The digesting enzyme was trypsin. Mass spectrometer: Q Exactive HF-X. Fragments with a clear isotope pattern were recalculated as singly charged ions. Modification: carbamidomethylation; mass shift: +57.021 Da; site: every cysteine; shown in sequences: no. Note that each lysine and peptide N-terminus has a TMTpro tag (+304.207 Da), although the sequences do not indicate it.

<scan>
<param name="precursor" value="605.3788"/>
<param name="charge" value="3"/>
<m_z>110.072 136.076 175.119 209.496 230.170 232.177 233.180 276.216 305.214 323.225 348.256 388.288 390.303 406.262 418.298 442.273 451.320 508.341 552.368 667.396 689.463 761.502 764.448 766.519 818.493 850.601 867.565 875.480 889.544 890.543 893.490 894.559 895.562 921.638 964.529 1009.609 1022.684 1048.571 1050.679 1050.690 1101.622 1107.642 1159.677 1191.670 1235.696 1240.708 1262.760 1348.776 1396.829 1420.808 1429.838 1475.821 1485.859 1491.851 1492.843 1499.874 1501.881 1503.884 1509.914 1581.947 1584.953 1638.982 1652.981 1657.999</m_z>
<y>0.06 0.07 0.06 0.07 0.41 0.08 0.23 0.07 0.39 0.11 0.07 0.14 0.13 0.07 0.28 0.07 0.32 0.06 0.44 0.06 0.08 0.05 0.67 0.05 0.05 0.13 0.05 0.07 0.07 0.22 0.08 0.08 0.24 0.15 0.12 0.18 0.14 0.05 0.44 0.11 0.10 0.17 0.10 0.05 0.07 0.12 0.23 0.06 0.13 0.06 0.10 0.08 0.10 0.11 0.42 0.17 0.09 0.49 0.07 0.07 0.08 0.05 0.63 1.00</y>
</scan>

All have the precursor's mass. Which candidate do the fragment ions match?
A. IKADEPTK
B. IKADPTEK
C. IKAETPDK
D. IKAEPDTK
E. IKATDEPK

Select D (IKAEPDTK).

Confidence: 99%
Assigned peaks:
y4	764.45
y2	552.37
b4	1050.68
tag ion	305.21
y1	451.32
b1	418.30
b6	1262.76
b3	921.64
a4	1022.68
y7	1396.83
b2	850.60
a1	390.30
y6	964.53
y5	893.49
y5-H2O	875.48
y3	667.40